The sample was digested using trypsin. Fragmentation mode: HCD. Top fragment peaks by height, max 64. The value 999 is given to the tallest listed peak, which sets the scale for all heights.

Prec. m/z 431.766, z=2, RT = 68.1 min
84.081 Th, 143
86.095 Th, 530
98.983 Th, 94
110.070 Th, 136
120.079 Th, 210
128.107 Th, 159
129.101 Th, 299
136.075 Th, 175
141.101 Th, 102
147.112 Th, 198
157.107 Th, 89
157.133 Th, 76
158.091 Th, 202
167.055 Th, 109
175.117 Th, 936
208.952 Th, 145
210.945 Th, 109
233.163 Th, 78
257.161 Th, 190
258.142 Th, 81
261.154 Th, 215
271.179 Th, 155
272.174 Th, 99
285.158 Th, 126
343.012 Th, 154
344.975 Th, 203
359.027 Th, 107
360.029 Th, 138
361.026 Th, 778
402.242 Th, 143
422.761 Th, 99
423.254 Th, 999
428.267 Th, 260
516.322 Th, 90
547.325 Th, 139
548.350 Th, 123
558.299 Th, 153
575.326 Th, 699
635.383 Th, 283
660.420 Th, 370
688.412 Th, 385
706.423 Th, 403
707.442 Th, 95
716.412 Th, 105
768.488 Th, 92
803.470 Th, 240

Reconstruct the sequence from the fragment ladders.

The precursor ion at m/z 431.766 carries charge 2+, so its neutral mass is 861.517 Da.

y series read C-terminus first; origin at water plus a proton (19.018):
y1 175.117: +156.099 = R
y(n) 548.350: +373.233 = an unassigned stretch
y(n) 635.383: +87.033 = S
y(n) 706.423: +71.040 = A
The gap from the last y ion to the whole peptide (MH+) is 156.10, which corresponds to R

b series, read from the N-terminus, starting from a proton (1.007):
b(n) 428.267: +427.260 = an unassigned stretch
b(n) 575.326: +147.059 = F
b(n) 688.412: +113.086 = L/I
From the final b ion to the full peptide (MH+, water subtracted): 156.10 = R

Between the cleavages of b 428.267 and y 548.350, by the precursor mass: 113.08 = L/I

The matched sequence, RASLFLR, has a theoretical mass of 861.518 Da. The ladders do not distinguish L from I.

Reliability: 99%
Matched peaks:
- 86.10: immonium L/I
- 120.08: immonium F
- 157.11: y1-H2O
- 158.09: y1-NH3
- 175.12: y1
- 271.18: y2-NH3
- 422.76: parent-H2O^2
- 423.25: parent-NH3^2
- 428.27: b4
- 548.35: y4
- 558.30: b5-NH3
- 575.33: b5
- 635.38: y5
- 660.42: a6
- 688.41: b6
- 706.42: y6